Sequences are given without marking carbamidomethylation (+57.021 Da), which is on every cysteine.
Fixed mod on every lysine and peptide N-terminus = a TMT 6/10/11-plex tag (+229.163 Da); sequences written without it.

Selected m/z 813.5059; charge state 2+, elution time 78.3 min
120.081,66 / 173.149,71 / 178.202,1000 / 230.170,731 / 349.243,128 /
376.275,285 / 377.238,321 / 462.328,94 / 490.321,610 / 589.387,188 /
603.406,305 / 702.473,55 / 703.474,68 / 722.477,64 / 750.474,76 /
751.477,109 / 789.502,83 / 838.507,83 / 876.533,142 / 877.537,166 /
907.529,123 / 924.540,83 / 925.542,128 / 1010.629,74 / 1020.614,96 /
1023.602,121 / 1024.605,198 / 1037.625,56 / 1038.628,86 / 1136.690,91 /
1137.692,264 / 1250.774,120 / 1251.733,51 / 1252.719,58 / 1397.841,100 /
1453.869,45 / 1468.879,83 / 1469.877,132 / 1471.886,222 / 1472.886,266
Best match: FLLFSSLVNK
ID confidence: confident
Precursor error: +0.9 ppm
Matched intensity: 50%
Bonds covered: 9 of 9
From protein: BOS complex subunit NOMO1 (Nomo1, Q6GQT9)
Location: 227-236
Species: Mus musculus
Residues the ladder does not order: none
Annotation: 120.081 is immonium F, 230.170 is tag ion, 349.243 is a1, 376.275 is y1, 377.238 is b1, 462.328 is a2, 490.321 is b2, 589.387 is y3, 603.406 is b3, 702.473 is y4, 722.477 is a4, 750.474 is b4, 789.502 is y5, 876.533 is y6, 924.540 is b6, 1023.602 is y7, 1037.625 is b7, 1136.690 is b8

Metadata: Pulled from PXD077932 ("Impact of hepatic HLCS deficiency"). Sample organism: Mus musculus. Sample details: run type: fraction series; material: liver; genotype: Hlcs floxed; time: 24 h fasted; tmt mix: eGFP-injected control and iCre-injected Hlcs liver knockout; fraction: 22. Proteolysis: trypsin. Acquired on Orbitrap Fusion Lumos with HCD.